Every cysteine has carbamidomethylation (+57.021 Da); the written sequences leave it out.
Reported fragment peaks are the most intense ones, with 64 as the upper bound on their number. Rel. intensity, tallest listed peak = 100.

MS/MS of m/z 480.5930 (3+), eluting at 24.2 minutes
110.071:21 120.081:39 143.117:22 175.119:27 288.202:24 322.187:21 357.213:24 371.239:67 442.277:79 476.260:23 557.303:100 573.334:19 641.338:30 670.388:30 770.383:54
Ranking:
1. ALHTAFELDAPVR (confidence 0.99)
Backbone bonds with an ion: 7 of 12 | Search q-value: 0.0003
Annotation: {"175.119": "y1", "371.239": "y3", "442.277": "y4", "557.303": "y5", "670.388": "y6", "322.187": "b3", "641.338": "b6", "770.383": "b7", "476.260": "b5-H2O", "110.071": "Imm-H", "120.081": "Imm-F"}

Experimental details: Recorded for this sample: material: biological traces on historical clothing; extract: SDS-PAGE single band, trypsin digest. The peptides come from proteins digested with trypsin. Instrument: Orbitrap Astral.